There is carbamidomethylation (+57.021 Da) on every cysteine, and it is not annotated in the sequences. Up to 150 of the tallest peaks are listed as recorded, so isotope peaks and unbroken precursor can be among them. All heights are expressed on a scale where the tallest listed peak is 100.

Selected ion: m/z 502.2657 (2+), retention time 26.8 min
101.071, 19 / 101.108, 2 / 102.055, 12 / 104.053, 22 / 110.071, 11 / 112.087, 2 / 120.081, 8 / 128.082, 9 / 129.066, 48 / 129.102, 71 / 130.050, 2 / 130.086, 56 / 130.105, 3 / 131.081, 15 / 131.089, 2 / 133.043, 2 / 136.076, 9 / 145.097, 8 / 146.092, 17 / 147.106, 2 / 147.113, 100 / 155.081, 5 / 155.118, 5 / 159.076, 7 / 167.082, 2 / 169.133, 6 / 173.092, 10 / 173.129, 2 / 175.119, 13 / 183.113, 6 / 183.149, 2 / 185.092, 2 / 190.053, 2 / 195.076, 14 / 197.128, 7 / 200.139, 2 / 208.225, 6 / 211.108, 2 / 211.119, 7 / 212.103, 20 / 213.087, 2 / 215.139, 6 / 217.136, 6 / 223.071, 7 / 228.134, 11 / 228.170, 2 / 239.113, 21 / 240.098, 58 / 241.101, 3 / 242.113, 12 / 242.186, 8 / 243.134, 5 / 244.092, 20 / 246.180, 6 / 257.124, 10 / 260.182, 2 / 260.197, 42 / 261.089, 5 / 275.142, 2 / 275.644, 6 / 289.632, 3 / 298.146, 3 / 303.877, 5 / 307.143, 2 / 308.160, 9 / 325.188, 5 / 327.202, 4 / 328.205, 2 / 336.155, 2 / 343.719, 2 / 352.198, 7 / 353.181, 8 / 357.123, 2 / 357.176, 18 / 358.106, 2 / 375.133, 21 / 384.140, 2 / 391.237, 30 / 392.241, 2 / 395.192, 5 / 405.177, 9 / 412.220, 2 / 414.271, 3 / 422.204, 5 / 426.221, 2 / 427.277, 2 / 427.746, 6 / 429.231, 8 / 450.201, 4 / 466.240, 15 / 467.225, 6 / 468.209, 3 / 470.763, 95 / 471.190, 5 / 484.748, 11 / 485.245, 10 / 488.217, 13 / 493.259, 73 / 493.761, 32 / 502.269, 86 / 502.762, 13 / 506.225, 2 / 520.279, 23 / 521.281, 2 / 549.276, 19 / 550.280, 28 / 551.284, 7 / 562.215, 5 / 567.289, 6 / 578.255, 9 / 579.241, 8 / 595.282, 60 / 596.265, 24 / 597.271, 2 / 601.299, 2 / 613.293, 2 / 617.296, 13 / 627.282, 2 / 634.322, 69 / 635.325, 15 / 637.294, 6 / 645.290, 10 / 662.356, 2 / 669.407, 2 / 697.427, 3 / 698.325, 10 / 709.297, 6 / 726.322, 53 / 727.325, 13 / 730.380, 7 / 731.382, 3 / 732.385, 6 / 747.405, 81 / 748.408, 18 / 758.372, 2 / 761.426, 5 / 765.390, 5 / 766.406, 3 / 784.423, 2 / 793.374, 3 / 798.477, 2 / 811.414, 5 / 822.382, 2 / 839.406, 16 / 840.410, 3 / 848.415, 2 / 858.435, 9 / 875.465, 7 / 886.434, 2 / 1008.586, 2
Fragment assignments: y(1) +K (147.113) | y(2) +L (260.197) | y(3) +M (391.237) | y(4) +E (520.279) | y(5) +N (634.322) | y(6) +L (747.405) | y(7) +Q (875.465) | b(2) +QQ (257.124) | b(5) +LNE (613.293) | y(1)-H2O (129.102) | y(1)-NH3 (130.086) | y(2)-H2O (242.186) | y(4)-H2O (502.269) | y(5)-NH3 (617.296) | y(6)-NH3 (730.380) | y(7)-NH3 (858.435) | y(7)-H2O^2+ (429.231) | b(2)-H2O (239.113) | b(2)-NH3 (240.098) | b(3)-H2O (352.198) | b(3)-NH3 (353.181) | b(4)-H2O (466.240) | b(4)-NH3 (467.225) | b(5)-H2O (595.282) | b(5)-NH3 (596.265) | b(6)-H2O (726.322) | b(7)-H2O (839.406) | a(1) (101.071) | precursor-H2O^2+ (493.259) | internal-LN-CO (200.139) | internal-LN (228.134) | internal-NE (244.092) | internal-EM (261.089) | internal-NEM-H2O (357.123) | internal-LNE (357.176) | internal-NEM (375.133) | internal-LNEM (488.217) | imm. K (101.108) | imm. E (102.055) | imm. M (104.053) | y(1)-H2O isotope (130.105) | y(1)-NH3 isotope (131.089) | b(2)-NH3 isotope (241.101) | y(3) isotope (392.241) | precursor-H2O^2+ isotope (493.761) | y(4) isotope (521.281) | b(5)-NH3 isotope (597.271) | y(5) isotope (635.325) | b(6)-H2O isotope (727.325) | y(6)-NH3 isotope (731.382) | y(6) isotope (748.408) | b(7)-H2O isotope (840.410)
First choice: QQLNEMLK [firm, 99%]
PTMs: none
Elemental formula: C42H74N12O14S
Monoisotopic mass: 1002.5168 Da
Precursor error: +0.0 ppm
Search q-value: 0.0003
From protein: Dystrophin (DMD, P11532)
Organism: Homo sapiens
Measured neutral mass: 1002.517 Da

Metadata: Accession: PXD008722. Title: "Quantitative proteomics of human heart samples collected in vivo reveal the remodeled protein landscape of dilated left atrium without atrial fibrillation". In terms of species, the sample is from Homo sapiens. Recorded for this sample: material: right atrium biopsy; clinical group: mitral valve regurgitation; fraction: 4. The protease here was trypsin. Precursors were fragmented using HCD; instrument: Q Exactive.